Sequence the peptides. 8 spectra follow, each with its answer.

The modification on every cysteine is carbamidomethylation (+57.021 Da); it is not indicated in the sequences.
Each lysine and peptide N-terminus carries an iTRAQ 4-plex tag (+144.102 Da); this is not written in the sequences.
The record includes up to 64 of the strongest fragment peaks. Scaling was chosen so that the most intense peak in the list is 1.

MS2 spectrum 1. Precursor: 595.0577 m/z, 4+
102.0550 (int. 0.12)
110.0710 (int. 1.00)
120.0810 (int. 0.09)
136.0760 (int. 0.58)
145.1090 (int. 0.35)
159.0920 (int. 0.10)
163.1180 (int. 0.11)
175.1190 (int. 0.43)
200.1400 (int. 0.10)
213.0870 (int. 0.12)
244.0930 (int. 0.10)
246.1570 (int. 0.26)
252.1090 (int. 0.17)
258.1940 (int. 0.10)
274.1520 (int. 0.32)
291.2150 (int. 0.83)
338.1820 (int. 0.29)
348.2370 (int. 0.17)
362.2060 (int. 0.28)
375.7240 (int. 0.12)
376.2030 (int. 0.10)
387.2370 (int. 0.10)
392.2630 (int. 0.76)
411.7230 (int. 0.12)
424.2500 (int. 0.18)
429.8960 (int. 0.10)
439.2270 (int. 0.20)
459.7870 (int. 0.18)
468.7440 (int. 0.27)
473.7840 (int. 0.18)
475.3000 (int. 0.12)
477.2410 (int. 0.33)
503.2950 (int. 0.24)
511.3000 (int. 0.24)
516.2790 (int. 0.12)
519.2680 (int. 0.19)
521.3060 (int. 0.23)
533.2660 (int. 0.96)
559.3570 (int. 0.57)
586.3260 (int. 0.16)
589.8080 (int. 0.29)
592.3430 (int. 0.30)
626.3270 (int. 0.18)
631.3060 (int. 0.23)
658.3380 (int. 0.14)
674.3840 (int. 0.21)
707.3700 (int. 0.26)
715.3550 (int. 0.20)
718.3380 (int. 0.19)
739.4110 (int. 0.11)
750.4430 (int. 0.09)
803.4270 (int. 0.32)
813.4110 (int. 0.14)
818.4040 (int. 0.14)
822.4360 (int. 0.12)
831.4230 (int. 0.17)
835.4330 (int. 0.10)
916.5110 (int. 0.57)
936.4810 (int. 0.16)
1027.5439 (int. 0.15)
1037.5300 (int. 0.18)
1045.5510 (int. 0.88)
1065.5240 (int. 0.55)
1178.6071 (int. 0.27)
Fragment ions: 291.2150 = y1 +K | 392.2630 = y2 +T | 521.3060 = y3 +E | 592.3430 = y4 +A | 707.3700 = y5 +D | 835.4330 = y6 +Q | 519.2680 = y12+++ | 376.2030 = b4++ | 822.4360 = b5 +A | 411.7230 = b5++ | 936.4810 = b6 +N | 468.7440 = b6++ | 1065.5240 = b7 +E | 533.2660 = b7++ | 1178.6071 = b8 +I | 589.8080 = b8++ | 658.3380 = b9++ +H | 439.2270 = b9+++ | 715.3550 = b10++ +N | 477.2410 = b10+++ | 503.2950 = y3-H2O | 818.4040 = y6-NH3 | 1037.5300 = a7 | 244.0930 = int(NE) | 252.1090 = int(HN) | 102.0550 = imm(E) | 110.0710 = imm(H) | 136.0760 = imm(Y) | 159.0920 = imm(W) | 145.1090 = intact tag
Peptide: RTWYANEIHNLQDAETK, almost certain, 99%
Neutral mass: 2376.202 Da; Residues whose order the peaks leave open: R1-Y4

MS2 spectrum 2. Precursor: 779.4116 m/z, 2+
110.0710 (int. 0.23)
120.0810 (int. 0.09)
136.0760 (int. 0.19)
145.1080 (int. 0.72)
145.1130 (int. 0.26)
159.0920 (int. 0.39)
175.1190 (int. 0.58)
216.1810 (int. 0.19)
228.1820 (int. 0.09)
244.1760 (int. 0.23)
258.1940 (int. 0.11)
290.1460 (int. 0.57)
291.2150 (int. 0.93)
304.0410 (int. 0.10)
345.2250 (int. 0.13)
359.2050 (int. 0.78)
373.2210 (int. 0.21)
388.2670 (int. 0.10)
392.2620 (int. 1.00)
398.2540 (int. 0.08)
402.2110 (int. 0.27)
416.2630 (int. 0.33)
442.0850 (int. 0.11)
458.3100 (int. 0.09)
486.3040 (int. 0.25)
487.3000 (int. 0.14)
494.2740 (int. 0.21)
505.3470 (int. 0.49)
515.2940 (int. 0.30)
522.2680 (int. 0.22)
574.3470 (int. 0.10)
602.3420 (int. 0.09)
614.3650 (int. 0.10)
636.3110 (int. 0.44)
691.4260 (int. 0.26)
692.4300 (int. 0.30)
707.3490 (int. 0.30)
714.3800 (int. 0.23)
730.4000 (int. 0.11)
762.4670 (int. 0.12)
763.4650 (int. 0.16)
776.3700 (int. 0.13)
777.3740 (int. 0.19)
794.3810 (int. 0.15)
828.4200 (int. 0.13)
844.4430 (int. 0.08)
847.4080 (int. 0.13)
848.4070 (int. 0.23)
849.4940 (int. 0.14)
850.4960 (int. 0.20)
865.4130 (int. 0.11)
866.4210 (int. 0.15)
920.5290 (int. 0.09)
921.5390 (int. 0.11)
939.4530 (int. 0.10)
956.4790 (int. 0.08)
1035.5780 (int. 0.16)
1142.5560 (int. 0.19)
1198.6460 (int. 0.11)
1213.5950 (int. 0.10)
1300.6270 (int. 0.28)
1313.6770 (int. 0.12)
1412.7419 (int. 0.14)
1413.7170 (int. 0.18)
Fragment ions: 175.1190 = y1 +R | 290.1460 = y2 +D | 714.3800 = y6 | 828.4200 = y7 +N | 956.4790 = y8 +Q | 1142.5560 = y9 +W | 1213.5950 = y10 +A | 1300.6270 = y11 +S | 258.1940 = b1 +I | 345.2250 = b2 +S | 416.2630 = b3 +A | 602.3420 = b4 +W | 730.4000 = b5 +Q | 844.4430 = b6 +N | 939.4530 = y8-NH3 | 398.2540 = b3-H2O | 388.2670 = a3 | 574.3470 = a4 | 159.0920 = imm(W) | 145.1080 = intact tag
Peptide: ISAWQNPVLDDR, almost certain, 99%
Protein: Non-lysosomal glucosylceramidase (Gba2, Q69ZF3); Neutral mass: 1556.809 Da; Residues whose order the peaks leave open: P7-D10

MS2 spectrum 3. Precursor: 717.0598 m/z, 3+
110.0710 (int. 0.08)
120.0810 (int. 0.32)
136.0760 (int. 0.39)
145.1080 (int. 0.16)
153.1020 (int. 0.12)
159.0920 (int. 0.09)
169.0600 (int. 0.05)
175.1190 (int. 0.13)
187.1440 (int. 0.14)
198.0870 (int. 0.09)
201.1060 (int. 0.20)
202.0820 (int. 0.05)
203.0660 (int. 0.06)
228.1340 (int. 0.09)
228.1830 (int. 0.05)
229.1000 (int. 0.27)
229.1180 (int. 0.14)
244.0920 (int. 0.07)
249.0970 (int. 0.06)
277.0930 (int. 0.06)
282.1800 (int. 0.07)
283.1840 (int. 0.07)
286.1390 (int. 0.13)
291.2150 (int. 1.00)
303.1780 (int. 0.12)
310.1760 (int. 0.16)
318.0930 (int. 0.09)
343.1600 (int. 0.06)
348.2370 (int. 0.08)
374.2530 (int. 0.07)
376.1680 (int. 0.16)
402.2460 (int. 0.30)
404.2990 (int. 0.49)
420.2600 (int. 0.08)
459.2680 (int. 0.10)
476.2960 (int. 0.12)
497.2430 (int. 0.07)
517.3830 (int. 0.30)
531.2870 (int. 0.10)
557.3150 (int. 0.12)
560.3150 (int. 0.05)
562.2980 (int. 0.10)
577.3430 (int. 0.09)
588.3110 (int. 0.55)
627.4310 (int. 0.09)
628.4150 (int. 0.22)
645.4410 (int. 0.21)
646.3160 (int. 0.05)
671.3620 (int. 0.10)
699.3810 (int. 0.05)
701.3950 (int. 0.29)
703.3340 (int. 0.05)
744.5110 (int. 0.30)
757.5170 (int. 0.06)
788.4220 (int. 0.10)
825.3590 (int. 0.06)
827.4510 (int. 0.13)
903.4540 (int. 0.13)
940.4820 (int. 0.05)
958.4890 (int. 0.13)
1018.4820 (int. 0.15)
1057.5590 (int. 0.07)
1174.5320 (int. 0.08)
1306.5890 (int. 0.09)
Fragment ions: 291.2150 = y1 +K | 404.2990 = y2 +I | 517.3830 = y3 +L | 645.4410 = y4 +Q | 744.5110 = y5 +V | 303.1780 = b2 +SA | 402.2460 = b3 +V | 459.2680 = b4 +G | 588.3110 = b5 +E | 701.3950 = b6 +L | 788.4220 = b7 +S | 903.4540 = b8 +D | 1018.4820 = b9 +D | 1306.5890 = b12 +SSN | 627.4310 = y4-H2O | 628.4150 = y4-NH3 | 1174.5320 = b11-H2O | 374.2530 = a3 | 560.3150 = a5 | 202.0820 = int(SN) | 203.0660 = int(SD) | 228.1340 = int(VQ) | 286.1390 = int(VGE) | 318.0930 = int(SDD) | 145.1080 = intact tag
Peptide: SAVGELSDDSSNVVQLIK, almost certain, 99%
Protein: Integrin beta-2 (Itgb2, P11835); Neutral mass: 2148.158 Da; Residues whose order the peaks leave open: S1-A2, S10-N12

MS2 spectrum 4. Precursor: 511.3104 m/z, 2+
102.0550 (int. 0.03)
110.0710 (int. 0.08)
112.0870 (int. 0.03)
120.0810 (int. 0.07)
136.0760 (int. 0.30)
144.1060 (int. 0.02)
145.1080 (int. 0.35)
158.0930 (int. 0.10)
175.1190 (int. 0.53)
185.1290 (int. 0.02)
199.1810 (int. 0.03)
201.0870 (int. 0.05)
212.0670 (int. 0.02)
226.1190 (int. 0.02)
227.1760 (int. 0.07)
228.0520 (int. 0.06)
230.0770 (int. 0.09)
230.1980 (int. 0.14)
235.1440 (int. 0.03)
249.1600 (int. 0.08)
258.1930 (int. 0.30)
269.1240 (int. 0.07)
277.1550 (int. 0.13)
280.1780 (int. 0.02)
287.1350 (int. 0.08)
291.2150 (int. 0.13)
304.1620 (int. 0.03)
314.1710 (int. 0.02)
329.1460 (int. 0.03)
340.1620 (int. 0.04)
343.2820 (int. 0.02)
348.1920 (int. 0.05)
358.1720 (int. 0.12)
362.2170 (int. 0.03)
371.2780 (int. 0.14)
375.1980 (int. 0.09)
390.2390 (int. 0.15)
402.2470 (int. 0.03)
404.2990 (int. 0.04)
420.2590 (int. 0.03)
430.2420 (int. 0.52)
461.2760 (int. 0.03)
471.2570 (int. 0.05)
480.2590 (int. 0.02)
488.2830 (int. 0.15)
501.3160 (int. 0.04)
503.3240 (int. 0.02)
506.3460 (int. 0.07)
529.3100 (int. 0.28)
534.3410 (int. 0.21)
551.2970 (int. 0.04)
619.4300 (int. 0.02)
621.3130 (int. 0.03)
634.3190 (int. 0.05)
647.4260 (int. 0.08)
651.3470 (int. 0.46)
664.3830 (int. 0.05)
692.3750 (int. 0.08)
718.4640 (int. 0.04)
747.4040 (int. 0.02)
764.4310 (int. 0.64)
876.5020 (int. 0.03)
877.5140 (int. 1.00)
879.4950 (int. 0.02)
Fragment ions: 175.1190 = y1 +R | 304.1620 = y2 +E | 375.1980 = y3 +A | 488.2830 = y4 +L | 651.3470 = y5 +Y | 764.4310 = y6 +I | 258.1930 = b1 +L | 371.2780 = b2 +I | 534.3410 = b3 +Y | 647.4260 = b4 +L | 718.4640 = b5 +A | 158.0930 = y1-NH3 | 287.1350 = y2-NH3 | 358.1720 = y3-NH3 | 471.2570 = y4-NH3 | 634.3190 = y5-NH3 | 747.4040 = y6-NH3 | 230.1980 = a1 | 343.2820 = a2 | 506.3460 = a3 | 619.4300 = a4 | 185.1290 = int(LA) | 201.0870 = int(AE) | 249.1600 = int(IY-CO) | 277.1550 = int(IY) | 314.1710 = int(LAE) | 348.1920 = int(YLA) | 390.2390 = int(IYL) | 461.2760 = int(IYLA) | 102.0550 = imm(E) | 112.0870 = imm(R-NH3) | 136.0760 = imm(Y) | 145.1080 = intact tag
Peptide: LIYLAER, almost certain, 99%
Protein: Coiled-coil domain-containing protein 183 (Ccdc183, A2AJB1); Neutral mass: 1020.606 Da; Residues whose order the peaks leave open: none

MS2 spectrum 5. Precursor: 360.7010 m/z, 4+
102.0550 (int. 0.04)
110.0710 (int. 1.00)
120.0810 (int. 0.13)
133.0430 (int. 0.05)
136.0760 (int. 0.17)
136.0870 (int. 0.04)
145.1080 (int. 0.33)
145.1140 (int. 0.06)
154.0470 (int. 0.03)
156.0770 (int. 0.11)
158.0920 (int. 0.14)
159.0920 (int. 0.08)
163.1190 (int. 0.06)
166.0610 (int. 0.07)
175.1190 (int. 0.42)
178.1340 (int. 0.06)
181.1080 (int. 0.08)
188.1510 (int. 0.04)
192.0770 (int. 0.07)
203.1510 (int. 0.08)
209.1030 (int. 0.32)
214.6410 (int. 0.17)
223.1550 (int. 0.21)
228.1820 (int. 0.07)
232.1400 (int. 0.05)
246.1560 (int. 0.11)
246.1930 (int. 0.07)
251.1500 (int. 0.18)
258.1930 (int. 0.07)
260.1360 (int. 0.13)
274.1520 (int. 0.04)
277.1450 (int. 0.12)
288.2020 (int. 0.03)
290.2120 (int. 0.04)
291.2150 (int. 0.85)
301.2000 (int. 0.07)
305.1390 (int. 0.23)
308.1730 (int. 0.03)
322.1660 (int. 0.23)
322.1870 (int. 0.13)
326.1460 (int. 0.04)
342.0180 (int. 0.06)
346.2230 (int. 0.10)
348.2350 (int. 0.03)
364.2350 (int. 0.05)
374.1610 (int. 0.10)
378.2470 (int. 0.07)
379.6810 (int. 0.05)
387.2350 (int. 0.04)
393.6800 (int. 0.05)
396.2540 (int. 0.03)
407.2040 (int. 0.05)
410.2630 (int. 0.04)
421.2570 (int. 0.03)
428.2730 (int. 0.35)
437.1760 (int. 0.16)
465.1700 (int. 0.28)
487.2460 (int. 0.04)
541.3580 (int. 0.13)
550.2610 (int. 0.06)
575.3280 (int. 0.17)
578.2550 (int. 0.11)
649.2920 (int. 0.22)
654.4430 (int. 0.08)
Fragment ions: 291.2150 = y1 +K | 428.2730 = y2 +H | 214.6410 = y2++ | 541.3580 = y3 +L | 654.4430 = y4 +L | 396.2540 = y5++ +H | 305.1390 = b1 +C | 465.1700 = b2 +C | 578.2550 = b3 +L | 649.2920 = b4 +A | 393.6800 = b5++ +H | 410.2630 = y2-H2O | 277.1450 = a1 | 437.1760 = a2 | 550.2610 = a3 | 181.1080 = int(AH-CO) | 209.1030 = int(AH) | 223.1550 = int(HL-CO) | 251.1500 = int(HL) | 322.1870 = int(LAH) | 364.2350 = int(HLL) | 110.0710 = imm(H) | 133.0430 = imm(C(cam)) | 145.1080 = intact tag
Peptide: CCLAHLLHK, almost certain, 99%
Protein: Hormone-sensitive lipase (Lipe, P54310); Neutral mass: 1438.775 Da; Residues whose order the peaks leave open: none

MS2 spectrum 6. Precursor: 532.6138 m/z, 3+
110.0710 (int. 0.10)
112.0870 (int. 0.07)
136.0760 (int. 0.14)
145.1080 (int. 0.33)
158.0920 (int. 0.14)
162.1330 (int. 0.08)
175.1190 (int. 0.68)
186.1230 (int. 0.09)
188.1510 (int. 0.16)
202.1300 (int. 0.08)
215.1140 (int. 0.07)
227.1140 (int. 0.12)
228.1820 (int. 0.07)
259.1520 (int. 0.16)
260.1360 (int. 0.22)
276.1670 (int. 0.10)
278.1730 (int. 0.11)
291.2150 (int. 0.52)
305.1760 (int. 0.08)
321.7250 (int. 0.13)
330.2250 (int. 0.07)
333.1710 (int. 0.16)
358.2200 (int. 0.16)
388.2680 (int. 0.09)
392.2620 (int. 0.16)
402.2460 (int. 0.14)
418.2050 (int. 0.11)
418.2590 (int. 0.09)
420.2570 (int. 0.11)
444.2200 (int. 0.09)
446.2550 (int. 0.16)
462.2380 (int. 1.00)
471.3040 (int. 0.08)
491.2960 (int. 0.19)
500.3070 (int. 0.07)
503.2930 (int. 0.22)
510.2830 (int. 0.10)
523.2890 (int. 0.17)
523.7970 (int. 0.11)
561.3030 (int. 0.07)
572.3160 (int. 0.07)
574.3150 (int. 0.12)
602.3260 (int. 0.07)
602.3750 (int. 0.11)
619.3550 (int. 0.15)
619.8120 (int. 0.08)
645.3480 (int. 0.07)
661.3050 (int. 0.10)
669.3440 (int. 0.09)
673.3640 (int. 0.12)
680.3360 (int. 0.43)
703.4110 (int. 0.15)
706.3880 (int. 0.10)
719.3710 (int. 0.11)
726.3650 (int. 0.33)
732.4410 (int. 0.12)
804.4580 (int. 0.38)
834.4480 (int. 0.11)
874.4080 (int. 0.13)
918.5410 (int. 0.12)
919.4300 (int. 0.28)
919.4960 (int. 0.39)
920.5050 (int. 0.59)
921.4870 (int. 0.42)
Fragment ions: 175.1190 = y1 +R | 680.3360 = y6 | 462.2380 = y8++ +SR | 619.8120 = y11++ +LSD | 669.3440 = y12++ +V | 259.1520 = b1 +N | 358.2200 = b2 +V | 471.3040 = b3 +L | 673.3640 = b5 +SD | 158.0920 = y1-NH3 | 330.2250 = a2 | 112.0870 = imm(R-NH3) | 136.0760 = imm(Y) | 145.1080 = intact tag
Peptide: NVLSDSRPASYSR, almost certain, 99%
Protein: Coronin-1B (Coro1b, Q9WUM3); Neutral mass: 1594.820 Da; Residues whose order the peaks leave open: S4-D5, S6-R7, P8-S12

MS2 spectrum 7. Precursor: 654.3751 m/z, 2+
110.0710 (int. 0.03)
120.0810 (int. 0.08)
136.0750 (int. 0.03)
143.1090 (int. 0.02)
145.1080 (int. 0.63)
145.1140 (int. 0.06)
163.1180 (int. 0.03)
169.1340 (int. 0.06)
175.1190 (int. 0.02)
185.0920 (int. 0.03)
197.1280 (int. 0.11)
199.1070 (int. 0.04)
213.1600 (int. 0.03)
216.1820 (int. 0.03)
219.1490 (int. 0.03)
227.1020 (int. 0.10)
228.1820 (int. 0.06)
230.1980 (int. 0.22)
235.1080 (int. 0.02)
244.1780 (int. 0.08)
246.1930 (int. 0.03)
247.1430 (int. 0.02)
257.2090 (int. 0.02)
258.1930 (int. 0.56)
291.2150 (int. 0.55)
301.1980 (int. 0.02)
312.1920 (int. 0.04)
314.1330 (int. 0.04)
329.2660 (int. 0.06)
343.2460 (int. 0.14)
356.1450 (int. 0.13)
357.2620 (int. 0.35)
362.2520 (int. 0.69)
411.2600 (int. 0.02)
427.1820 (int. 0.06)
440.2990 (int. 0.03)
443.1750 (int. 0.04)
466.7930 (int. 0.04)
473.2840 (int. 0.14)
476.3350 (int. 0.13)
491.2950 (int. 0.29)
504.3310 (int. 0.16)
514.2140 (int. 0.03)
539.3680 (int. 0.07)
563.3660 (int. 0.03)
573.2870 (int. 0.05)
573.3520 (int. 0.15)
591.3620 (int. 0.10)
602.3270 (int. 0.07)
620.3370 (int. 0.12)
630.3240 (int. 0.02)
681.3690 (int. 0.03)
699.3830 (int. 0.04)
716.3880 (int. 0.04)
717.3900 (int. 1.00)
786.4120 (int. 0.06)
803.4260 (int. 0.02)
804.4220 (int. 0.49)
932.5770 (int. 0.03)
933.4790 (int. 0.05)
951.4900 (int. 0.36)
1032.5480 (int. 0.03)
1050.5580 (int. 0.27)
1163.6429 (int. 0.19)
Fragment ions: 291.2150 = y1 +K | 362.2520 = y2 +A | 491.2950 = y3 +E | 620.3370 = y4 +E | 717.3900 = y5 +P | 804.4220 = y6 +S | 951.4900 = y7 +F | 1050.5580 = y8 +V | 258.1930 = b1 +I | 357.2620 = b2 +V | 504.3310 = b3 +F | 591.3620 = b4 +S | 473.2840 = y3-H2O | 602.3270 = y4-H2O | 699.3830 = y5-H2O | 786.4120 = y6-H2O | 933.4790 = y7-H2O | 1032.5480 = y8-H2O | 573.3520 = b4-H2O | 230.1980 = a1 | 329.2660 = a2 | 476.3350 = a3 | 563.3660 = a4 | 185.0920 = int(SP) | 199.1070 = int(PE-CO) | 219.1490 = int(VF-CO) | 227.1020 = int(PE) | 235.1080 = int(FS) | 247.1430 = int(VF) | 314.1330 = int(SPE) | 356.1450 = int(PEE) | 427.1820 = int(PEEA) | 443.1750 = int(SPEE) | 120.0810 = imm(F) | 145.1080 = intact tag
Peptide: IVFSPEEAK, almost certain, 99%
Protein: Succinate--CoA ligase [ADP-forming] subunit beta, mitochondrial (Sucla2, Q9Z2I9); Neutral mass: 1306.736 Da; Residues whose order the peaks leave open: none

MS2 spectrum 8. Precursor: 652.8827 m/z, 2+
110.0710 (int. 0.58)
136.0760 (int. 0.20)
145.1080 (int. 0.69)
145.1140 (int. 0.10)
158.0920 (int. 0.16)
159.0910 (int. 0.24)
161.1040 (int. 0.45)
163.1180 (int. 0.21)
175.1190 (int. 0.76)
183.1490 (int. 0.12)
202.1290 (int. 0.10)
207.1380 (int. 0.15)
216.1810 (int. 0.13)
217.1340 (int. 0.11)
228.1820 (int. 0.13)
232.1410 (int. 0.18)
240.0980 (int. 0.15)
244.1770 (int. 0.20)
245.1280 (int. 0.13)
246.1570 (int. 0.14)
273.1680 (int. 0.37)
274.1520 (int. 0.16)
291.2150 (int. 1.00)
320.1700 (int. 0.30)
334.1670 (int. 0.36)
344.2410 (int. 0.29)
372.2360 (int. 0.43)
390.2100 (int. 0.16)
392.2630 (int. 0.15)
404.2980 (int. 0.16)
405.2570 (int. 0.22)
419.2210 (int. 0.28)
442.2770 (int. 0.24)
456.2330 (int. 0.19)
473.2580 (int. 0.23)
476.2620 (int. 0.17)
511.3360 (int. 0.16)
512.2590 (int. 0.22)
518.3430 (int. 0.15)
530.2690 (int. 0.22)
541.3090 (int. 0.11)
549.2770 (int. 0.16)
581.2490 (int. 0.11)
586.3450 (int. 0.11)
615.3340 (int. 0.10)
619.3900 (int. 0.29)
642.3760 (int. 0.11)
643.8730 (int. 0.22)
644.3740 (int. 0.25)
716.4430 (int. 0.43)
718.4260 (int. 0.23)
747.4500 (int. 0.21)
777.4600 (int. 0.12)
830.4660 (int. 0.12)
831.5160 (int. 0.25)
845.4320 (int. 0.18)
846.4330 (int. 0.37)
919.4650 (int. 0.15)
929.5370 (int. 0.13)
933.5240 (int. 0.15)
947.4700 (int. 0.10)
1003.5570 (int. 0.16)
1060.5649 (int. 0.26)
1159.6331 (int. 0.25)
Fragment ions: 291.2150 = y1 +K | 405.2570 = y2 +N | 518.3430 = y3 +L | 619.3900 = y4 +T | 747.4500 = y6 +GA | 933.5240 = y7 +W | 202.1290 = b1 +G | 273.1680 = b2 +A | 372.2360 = b3 +V | 615.3340 = b5 +WG | 344.2410 = a3 | 643.8730 = prec-H2O++ | 644.3740 = prec-NH3++ | 159.0910 = imm(W) | 145.1080 = intact tag
Peptide: GAVWGATLNK, almost certain, 99%
Protein: Serine-threonine kinase receptor-associated protein (Strap, Q9Z1Z2); Neutral mass: 1303.751 Da; Residues whose order the peaks leave open: none

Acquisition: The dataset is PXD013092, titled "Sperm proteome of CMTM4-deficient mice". Species: Mus musculus. Sample details: material: sperm; itraq mix: Cmtm4 knockout and wild type. Proteolysis: trypsin. Tandem mass spectra were obtained on Q Exactive.